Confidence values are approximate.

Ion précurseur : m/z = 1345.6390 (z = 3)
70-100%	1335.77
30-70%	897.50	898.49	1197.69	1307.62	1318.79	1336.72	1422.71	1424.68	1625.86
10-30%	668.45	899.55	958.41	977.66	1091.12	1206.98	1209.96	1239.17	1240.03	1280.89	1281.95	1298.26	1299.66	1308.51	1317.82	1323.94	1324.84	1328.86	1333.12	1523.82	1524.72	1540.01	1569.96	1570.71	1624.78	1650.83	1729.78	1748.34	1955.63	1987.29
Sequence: VAGTDHFTEGPPGEGTSLTVNNQTTTSPPEDPWAGPELK [90%]
Modifications: none
Precursor error: +3.3 ppm
Share of listed intensity explained: 49%
Bonds covered: 8 of 38
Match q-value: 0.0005
Stretches of unproven order: V1-E9, G10-T19, N21-T24, P28-D31, P32-K39
Interpreted peaks: y8 (897.50); y12 (1335.77); y12++ (668.45); y13 +S (1422.71); y14 +T (1523.82); y15 +T (1624.78); y20++ (1091.12); b9 (958.41); b20++ (977.66); b31++ (1569.96); y12-H2O (1317.82); b26-H2O++ (1298.26); a15 (1424.68); y8 iso1 (898.49); y12 iso1 (1336.72); y14 iso1 (1524.72)

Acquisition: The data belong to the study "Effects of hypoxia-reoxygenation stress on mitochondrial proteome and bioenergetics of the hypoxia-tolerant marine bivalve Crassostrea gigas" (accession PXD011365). Taxonomy: Magallana gigas. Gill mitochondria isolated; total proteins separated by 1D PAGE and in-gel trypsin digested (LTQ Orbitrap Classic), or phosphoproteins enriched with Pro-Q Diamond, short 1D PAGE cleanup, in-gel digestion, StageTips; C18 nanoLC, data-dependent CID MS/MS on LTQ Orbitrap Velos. The sample: material: gill mitochondria; extract: phosphoprotein-enriched mitochondrial proteins. The digesting enzyme was trypsin. Expect fragment mass errors of up to 0.5 m/z.